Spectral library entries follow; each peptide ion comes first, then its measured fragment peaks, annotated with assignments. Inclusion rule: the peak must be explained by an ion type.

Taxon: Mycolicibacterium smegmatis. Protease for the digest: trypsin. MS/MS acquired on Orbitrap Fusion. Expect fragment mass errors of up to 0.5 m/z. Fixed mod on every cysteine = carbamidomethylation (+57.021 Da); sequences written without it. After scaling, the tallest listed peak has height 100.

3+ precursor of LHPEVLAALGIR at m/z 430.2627
157.1 20 y1-H2O
158.1 21 y1-NH3
175.1 49 y1
223.2 12 a2
229.8 8 y4 2+
251.2 78 b2
288.3 12 y2
328.2 22 y3-NH3
345.2 100 y3 or b6 2+
441.2 9 y4-NH3
458.3 68 y4
477.2 20 b4
529.4 58 y5
530.4 16 y5 isotope
548.3 17 a5
576.3 45 b5
577.3 14 b5 isotope
600.4 50 y6
601.3 19 y6 isotope
689.3 20 b6
690.3 7 b6 isotope
713.4 6 y7
760.3 10 b7
761.4 5 b7 isotope
Certainty: 99%

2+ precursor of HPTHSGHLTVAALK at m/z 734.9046
129.1 29 y1-H2O
147.1 10 y1
235.1 100 b2
242.2 5 y2-H2O
260.2 13 y2
331.3 8 y3
402.4 12 y4
484.9 17 b9 2+
501.5 16 y5
567.5 15 y11 2+
569.9 35 b11 2+
605.5 18 b12 2+
618.0 13 y12 2+
666.6 18 y13 2+
996.6 12 y10
1133.6 9 y11
1134.6 6 y11 isotope
1138.7 5 b11
1217.8 7 y12-NH3
1234.8 10 y12
1235.8 6 y12 isotope
Certainty: 99%

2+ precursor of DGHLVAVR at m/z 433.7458
157.1 5 y1-H2O
158.1 10 y1-NH3
175.1 49 y1
257.2 18 y2-NH3
274.2 14 y2
282.1 9 a3
292.2 18 b3-H2O
310.1 70 b3
328.2 12 y3-NH3
345.2 23 y3
347.8 22 y6 2+
423.2 8 b4
444.4 92 y4
445.4 9 y4 isotope
522.3 5 b5
557.4 100 y5
558.4 21 y5 isotope
565.3 5 a6
694.4 6 y6
Certainty: 99%

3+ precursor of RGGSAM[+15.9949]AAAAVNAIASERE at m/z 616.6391
129.1 29 a1
136.1 20 b3 2+
214.0 17 b2
243.2 35 a3
304.2 17 y2
324.3 61 b7 2+
359.7 66 b8 2+
395.1 60 b9 2+
429.3 25 b5
430.8 65 b10 2+
572.8 57 b13 2+
576.2 45 b6
591.3 100 y5
592.3 45 y5 isotope
647.3 28 b7
704.4 19 y6
718.3 31 b8
775.4 30 y7
789.3 47 b9 or y16 2+
860.4 69 b10
889.5 85 y8
890.3 44 y8 isotope
988.4 29 y9
Certainty: 99%

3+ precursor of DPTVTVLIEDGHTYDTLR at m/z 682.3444
175.1 46 y1
185.1 74 a2
195.1 26 b2-H2O or y3 2+
213.1 48 b2
296.2 100 b3-H2O
314.2 81 b3
389.3 40 y3
395.2 17 b4-H2O
413.3 17 b4
481.9 16 y8 2+
496.2 18 b5-H2O
504.3 21 y4
539.4 22 y9 2+
604.0 30 y10 2+
660.4 46 y11 2+
716.9 69 y12 2+
766.6 17 y13 2+
768.5 56 y6
817.1 38 y14 2+
905.5 18 y7
962.5 36 y8
1077.5 25 y9
1206.6 57 y10
1207.6 29 y10 isotope
1319.7 30 y11
1320.7 21 y11 isotope
Certainty: 99%

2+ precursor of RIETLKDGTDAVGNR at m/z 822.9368
129.2 12 a1
157.1 16 y1-H2O
175.2 34 y1
242.4 11 a2
272.2 11 y2-NH3
289.4 10 y2
346.2 9 y3
371.3 7 a3
399.3 15 b3
445.4 11 y4
500.2 7 b4
516.4 100 y5
517.4 30 y5 isotope
741.4 22 b6
789.4 84 y8
790.5 46 y8 isotope
856.6 61 b7
857.5 39 b7 isotope
904.4 14 y9
905.6 10 y9 isotope
1032.5 6 y10
1112.6 8 b10-NH3
1129.7 32 b10
1145.8 6 y11
1246.7 10 y12
1247.8 8 y12 isotope
Certainty: 99%